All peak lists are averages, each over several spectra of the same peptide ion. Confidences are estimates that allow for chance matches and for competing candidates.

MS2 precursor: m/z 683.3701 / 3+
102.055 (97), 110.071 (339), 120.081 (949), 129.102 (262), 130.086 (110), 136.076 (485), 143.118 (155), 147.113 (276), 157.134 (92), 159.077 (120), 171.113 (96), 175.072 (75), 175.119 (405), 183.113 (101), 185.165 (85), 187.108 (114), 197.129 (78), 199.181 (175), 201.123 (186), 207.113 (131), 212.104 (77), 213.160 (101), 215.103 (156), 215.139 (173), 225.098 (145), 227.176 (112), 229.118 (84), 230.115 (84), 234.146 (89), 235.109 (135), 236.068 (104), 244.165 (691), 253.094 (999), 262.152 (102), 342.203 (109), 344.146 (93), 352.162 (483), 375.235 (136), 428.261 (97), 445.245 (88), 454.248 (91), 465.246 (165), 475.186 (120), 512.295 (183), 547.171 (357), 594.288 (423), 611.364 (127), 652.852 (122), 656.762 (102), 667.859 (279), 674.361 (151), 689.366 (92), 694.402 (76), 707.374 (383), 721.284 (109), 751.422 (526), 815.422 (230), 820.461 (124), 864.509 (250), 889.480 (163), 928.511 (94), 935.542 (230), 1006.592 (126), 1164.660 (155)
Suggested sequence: DHVLELLSAAAIGM[Oxidation]VHLSR (prob. 0.99)
PTMs: oxidation on M14; Elemental formula: C89H150N26O27S; Theoretical neutral mass: 2047.0884 Da; Residues whose order the peaks leave open: D1-H2, G13-M14
Peak assignments: 102.055 = immonium E | 110.071 = immonium H | 175.119 = y1 | 212.104 = SAA-H2O internal | 225.098 = a2 | 230.115 = SAA internal | 253.094 = b2 | 262.152 = y2 | 342.203 = VLE internal | 352.162 = b3 | 375.235 = y3 | 445.245 = b8-H2O²⁺ | 454.248 = b8²⁺ | 465.246 = b4 | 512.295 = y4 | 594.288 = b5 | 611.364 = y5 | 689.366 = b6-H2O | 694.402 = y6-CH4SO | 707.374 = b6 | 751.422 = y7-CH4SO | 815.422 = y7 | 820.461 = b7 | 864.509 = y8-CH4SO | 889.480 = b8-H2O | 928.511 = y8 | 935.542 = y9-CH4SO | 1006.592 = y10-CH4SO | 1164.660 = y12-CH4SO

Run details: Species: Escherichia coli. Method used for fragmentation: HCD.